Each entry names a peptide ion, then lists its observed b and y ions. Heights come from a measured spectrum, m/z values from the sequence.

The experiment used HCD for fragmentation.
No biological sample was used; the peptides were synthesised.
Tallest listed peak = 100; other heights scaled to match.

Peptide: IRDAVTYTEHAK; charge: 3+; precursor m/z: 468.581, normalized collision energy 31
[
- 147.1128 (29) <y1>
- 178.1080 (2) <y3²⁺>
- 218.1499 (9) <y2>
- 228.6319 (7) <b4²⁺>
- 293.1532 (10) <y5²⁺>
- 328.6899 (16) <b6²⁺>
- 355.2088 (28) <y3>
- 374.6848 (18) <y6²⁺>
- 385.2194 (16) <b3>
- 425.2087 (11) <y7²⁺>
- 456.2565 (94) <b4>
- 460.7455 (3) <b8²⁺>
- 484.2514 (22) <y4>
- 555.3250 (100) <b5>
- 585.2991 (88) <y5>
- 593.7962 (4) <b10²⁺>
- 656.3726 (51) <b6>
- 748.3624 (51) <y6>
- 819.4359 (9) <b7>
- 849.4101 (28) <y7>
]

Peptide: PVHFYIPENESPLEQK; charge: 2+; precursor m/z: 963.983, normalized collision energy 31
[
- 147.1128 (4) <y1>
- 275.1714 (11) <y2>
- 334.1874 (46) <b3>
- 404.2140 (5) <y3>
- 481.2558 (32) <b4>
- 585.7855 (1) <y10²⁺>
- 613.7957 (1) <b10²⁺>
- 614.3508 (50) <y5>
- 644.3191 (55) <b5>
- 701.3828 (18) <y6>
- 757.4032 (45) <b6>
- 830.4254 (4) <y7>
- 865.9229 (13) <y14²⁺>
- 944.4683 (8) <y8>
- 1073.5110 (1) <y9>
- 1170.5637 (100) <y10>
- 1226.5841 (1) <b10>
- 1283.6478 (19) <y11>
- 1313.6161 (4) <b11>
- 1446.7111 (16) <y12>
- 1593.7795 (8) <y13>
]

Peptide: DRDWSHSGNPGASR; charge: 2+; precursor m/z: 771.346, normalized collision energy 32
[
- 175.1190 (10) <y1>
- 262.1510 (2) <y2>
- 272.1353 (9) <b2>
- 387.1623 (18) <b3>
- 441.7125 (4) <y9²⁺>
- 487.2623 (12) <y5>
- 528.2181 (7) <b9²⁺>
- 573.2416 (2) <b4>
- 578.2681 (2) <y11²⁺>
- 605.2552 (5) <b11²⁺>
- 635.7816 (4) <y12²⁺>
- 640.7738 (4) <b12²⁺>
- 658.3267 (5) <y7>
- 660.2736 (3) <b5>
- 684.2898 (3) <b13²⁺>
- 713.8322 (100) <y13²⁺>
- 745.3588 (11) <y8>
- 797.3325 (3) <b6>
- 882.4177 (9) <y9>
- 969.4497 (5) <y10>
- 1055.4290 (14) <b9>
- 1155.5291 (18) <y11>
- 1270.5559 (7) <y12>
- 1367.5723 (2) <b13>
]